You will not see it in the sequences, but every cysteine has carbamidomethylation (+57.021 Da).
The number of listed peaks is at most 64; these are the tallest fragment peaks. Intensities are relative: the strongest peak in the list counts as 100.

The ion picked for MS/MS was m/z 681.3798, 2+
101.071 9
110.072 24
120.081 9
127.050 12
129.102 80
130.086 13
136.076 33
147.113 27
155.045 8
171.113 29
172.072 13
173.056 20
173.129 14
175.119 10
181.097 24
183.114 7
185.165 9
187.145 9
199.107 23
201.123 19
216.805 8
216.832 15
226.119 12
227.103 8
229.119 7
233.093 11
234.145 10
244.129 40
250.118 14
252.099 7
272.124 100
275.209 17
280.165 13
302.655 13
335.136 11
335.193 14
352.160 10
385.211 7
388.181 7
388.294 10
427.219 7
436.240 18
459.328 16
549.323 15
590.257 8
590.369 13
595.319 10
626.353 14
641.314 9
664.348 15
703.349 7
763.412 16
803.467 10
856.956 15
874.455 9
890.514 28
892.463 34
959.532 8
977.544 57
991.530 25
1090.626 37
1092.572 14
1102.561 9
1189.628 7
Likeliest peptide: DGVLSSNVMALKK
Estimated confidence: 99%
Lower-ranked matches: -
Matched intensity: 43%; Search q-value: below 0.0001; Species: Echinococcus multilocularis; Measured neutral mass: 1360.745 Da
Peak assignments: 272.124 [b3], 129.102 [y1-H2O], 977.544 [y9], 244.129 [a3], 1090.626 [y10], 890.514 [y8], 147.113 [y1], 173.056 [b2], 275.209 [y2], 459.328 [y4], 590.369 [y5], 130.086 [y1-NH3], 388.294 [y3], 155.045 [b2-H2O], 959.532 [y9-H2O], 385.211 [b4], 388.181 [internal SSNV]
Another precursor seems to contribute: GNPTVEVDLTTSK (2+), giving 172.072 [b2], 234.145 [y2], 335.193 [y3], 436.240 [y4], 549.323 [y5], 664.348 [y6], 892.463 [y8], 991.530 [y9], 1092.572 [y10], 1189.628 [y11]

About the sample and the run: Sample origin: Echinococcus multilocularis. Conditions of this sample: material: metacestode vesicle tissue; method: nanoLC C18, Q Exactive, data-dependent label-free. Proteins were subjected to digestion with trypsin. How were the ions fragmented? By HCD.